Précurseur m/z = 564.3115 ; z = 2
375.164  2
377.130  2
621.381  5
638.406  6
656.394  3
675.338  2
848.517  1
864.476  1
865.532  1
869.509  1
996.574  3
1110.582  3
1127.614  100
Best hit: MMNLPIRPR
Estimated confidence: highly likely
Precursor error: -1.7 ppm
Bond coverage: 4 of 8
Residues whose order the peaks leave open: P5-R9
Fragment annotation: 638.406 = y5; 865.532 = y7; 996.574 = y8; 377.130 = b3; 621.381 = y5-NH3; 848.517 = y7-NH3; 1127.614 = parent

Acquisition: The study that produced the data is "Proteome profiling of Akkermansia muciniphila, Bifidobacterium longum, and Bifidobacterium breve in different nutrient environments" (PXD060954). The sample analysed here came from Akkermansia muciniphila ATCC BAA-835. Sample conditions: strain: ATCC BAA-835; treatment: monoculture; medium: BHI base medium; material: cell pellet; time: 24 h. Digest: trypsin. Tandem mass spectra were obtained on timsTOF Pro.